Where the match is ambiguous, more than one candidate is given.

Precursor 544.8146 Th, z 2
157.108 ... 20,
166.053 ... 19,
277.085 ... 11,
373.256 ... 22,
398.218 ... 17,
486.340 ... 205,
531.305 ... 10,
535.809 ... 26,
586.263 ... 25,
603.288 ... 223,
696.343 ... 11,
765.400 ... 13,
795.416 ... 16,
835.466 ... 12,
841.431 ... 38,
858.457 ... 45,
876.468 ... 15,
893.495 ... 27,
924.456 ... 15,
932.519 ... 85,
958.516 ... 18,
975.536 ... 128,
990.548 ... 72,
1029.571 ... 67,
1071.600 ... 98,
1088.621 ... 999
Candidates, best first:
#1 RPYADVRVI (0.99)
Modifications: none
Elemental formula: C49H81N15O13
Monoisotopic mass: 1087.6138 Da
Mass error: +0.8 ppm
Intensity explained: 74%
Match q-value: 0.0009
Source protein: NK-tumor recognition protein (NKTR, P30414)
Position in protein: 163-171
Taxon: Homo sapiens
Precursor neutral mass: 1087.615 Da
Stretches of unproven order: Y3-D5, V6-R7, V8-I9
Peak identities:
y(4) 486.340
precursor-H2O^2 535.809
b(5)-NH3 586.263
b(5) 603.288
y(7) 835.466
b(7)-NH3 841.431
b(7) 858.457
y(8) 932.519
precursor 1088.621

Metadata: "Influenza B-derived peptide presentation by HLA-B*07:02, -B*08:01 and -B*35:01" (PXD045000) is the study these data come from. The sample under study is from Homo sapiens. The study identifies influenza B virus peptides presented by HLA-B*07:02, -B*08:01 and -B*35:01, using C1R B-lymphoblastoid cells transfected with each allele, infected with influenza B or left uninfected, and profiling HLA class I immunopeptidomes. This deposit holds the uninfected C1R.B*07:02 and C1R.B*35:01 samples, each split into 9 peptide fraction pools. Sample details: strain: C1R.B*07:02; material: B-lymphoblastoid cells; genotype: transfected with HLA-B*07:02; treatment: uninfected; extract: HLA class I peptides immunopurified with W6/32 antibody; fraction: pool 6. Measurement was carried out with no protease digestion. The measurements were made on Q Exactive.